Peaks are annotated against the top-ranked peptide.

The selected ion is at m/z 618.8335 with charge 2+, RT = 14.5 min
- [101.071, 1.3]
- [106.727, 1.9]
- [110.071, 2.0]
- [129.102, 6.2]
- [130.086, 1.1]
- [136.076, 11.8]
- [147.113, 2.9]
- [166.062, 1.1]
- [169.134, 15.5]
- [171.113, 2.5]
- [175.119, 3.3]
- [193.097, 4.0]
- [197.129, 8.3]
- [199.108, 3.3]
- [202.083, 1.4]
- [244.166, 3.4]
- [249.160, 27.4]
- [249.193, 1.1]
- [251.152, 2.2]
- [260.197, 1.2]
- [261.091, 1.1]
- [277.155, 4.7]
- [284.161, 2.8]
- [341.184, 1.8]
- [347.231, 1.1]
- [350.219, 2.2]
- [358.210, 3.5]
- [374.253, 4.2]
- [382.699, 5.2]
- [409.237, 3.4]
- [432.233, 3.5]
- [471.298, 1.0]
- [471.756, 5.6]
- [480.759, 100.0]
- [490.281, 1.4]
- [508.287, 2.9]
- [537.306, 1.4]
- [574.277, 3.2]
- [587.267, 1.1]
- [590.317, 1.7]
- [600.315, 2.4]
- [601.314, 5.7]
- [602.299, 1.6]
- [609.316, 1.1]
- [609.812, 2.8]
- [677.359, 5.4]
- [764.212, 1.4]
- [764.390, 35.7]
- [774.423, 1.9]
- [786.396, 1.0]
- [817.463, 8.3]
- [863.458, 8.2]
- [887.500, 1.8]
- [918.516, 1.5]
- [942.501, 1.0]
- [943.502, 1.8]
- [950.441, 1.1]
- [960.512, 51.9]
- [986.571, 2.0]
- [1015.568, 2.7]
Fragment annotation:
ion	m/z
y1 +R	175.119
y3 +KA	374.253
y6 +STD	677.359
y7 +S	764.390
y7²⁺	382.699
y8 +V	863.458
y8²⁺	432.233
y9 +P	960.512
y9²⁺	480.759
y10²⁺ +I	537.306
b2 +YI	277.155
y9-H2O	942.501
y9-H2O²⁺	471.756
a2	249.160
internal-PV-CO	169.134
internal-PV	197.129
internal-PVS	284.161
internal-PVSSTD	587.267
immonium Y	136.076
Peptide candidates:
1. YIPVSSTDKAR (99%)
Modifications: none
Monoisotopic mass: 1235.6510 Da
Precursor error: +1.2 ppm
Explained intensity: 76%
Bonds covered: 7 of 10
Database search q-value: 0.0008
Protein: OmpA/MotB domain protein (Celly_2774, F0RB14)
Residues: 245-255
Precursor neutral mass: 1235.652 Da
Cleavage: one end was not made by the enzyme

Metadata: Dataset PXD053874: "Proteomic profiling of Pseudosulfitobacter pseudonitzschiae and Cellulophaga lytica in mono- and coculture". Species in the dataset: Cellulophaga lytica and Pseudosulfitobacter pseudonitzschiae. Conditions of this sample: material: cells from agar colonies; medium: RMAR agar (1.2% agar). The enzyme used for digestion was trypsin. MS/MS on Orbitrap Exploris 480, fragmentation by HCD.